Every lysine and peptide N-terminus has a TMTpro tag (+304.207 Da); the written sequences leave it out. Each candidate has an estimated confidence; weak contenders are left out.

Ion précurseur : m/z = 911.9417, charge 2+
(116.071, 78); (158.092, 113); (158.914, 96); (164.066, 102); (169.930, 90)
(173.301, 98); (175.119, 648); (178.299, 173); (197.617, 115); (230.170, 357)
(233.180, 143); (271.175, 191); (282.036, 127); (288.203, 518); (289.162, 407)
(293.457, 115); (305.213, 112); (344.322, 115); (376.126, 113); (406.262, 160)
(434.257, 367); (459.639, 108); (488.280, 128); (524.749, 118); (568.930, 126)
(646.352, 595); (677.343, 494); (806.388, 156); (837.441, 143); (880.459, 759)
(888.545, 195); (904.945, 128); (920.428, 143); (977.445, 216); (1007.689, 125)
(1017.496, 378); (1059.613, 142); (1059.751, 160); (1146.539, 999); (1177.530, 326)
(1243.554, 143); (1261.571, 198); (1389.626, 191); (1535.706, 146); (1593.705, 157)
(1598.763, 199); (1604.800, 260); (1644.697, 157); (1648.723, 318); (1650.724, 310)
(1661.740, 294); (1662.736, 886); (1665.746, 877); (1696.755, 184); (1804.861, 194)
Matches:
  EQDENGAEASAELR | confident, 99%
Modified residues: only the fixed ones | Chemical formula: C67[13C]7H120N20[15N]2O31 | Species: Mus musculus | Cleavage: one end was not made by the enzyme | Residues the ladder does not order: A7-E8, A9-S10, A11-E12
Peak identities: y1-NH3 158.092, y1 175.119, y2-NH3 271.175, y2 288.203, tag ion 305.213, a1 406.262, b1 434.257, y4 488.280, y6 646.352, b3 677.343, b4 806.388, b5 920.428, b6 977.445, y10 1017.496, y11 1146.539, b8 1177.530, y12-H2O 1243.554, y12 1261.571, y13 1389.626

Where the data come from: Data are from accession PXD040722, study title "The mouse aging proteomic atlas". Derived from Mus musculus. Conditions of this sample: strain: C57BL/6J; genotype: wild type; mixed in run: ages 6, 15, 24 and 30 months. The proteins were cleaved with trypsin. The instrument used was Orbitrap Fusion Lumos.